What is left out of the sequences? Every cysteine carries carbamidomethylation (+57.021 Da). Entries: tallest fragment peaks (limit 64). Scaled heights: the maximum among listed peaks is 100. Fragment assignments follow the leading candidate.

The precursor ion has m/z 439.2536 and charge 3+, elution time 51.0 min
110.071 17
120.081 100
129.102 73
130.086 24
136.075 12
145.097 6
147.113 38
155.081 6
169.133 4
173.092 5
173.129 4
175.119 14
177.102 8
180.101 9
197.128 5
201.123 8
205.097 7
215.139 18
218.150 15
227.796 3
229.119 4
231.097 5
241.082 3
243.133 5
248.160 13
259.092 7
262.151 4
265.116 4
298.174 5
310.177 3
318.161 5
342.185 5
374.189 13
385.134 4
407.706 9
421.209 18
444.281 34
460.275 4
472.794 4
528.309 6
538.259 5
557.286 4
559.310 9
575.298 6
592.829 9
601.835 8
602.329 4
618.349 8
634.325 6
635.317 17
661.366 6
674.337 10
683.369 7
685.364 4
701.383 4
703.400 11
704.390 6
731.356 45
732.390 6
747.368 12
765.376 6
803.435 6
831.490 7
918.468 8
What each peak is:
y1 +K: 147.113
y2 +A: 218.150
y4 +LE: 460.275
y5 +D: 575.298
y6 +K: 703.400
y7 +K: 831.490
y8(2+) +I: 472.794
y10(2+) +EE: 601.835
b2 +LE: 243.133
y1-H2O: 129.102
y1-NH3: 130.086
y2-NH3: 201.123
y5-H2O: 557.286
y9-H2O(2+): 528.309
y10-H2O(2+): 592.829
b5-H2O(2+): 298.174
a2: 215.139
First choice: LEEIKKDLEAK, 99%
Modifications: none
Formula: C58H102N14O20
Theoretical neutral mass: 1314.7395 Da
Precursor error: -0.4 ppm
Share of listed intensity explained: 33%
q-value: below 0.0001
Protein match: Short transmembrane mitochondrial protein 1 (Stmp1, P0DP99)
Protein positions: 31-41
Protein's organism: Mus musculus
Probable co-eluting peptide: FGDDPVTK (2+, m/z 439.71): b2 205.097, y2 248.160, y4 444.281, y5 559.310, y6 674.337, y7 731.356

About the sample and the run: This sample is of Mus musculus origin. The enzyme used for digestion was trypsin. The measurements used Orbitrap Exploris 480 as the mass spectrometer and HCD for fragmentation.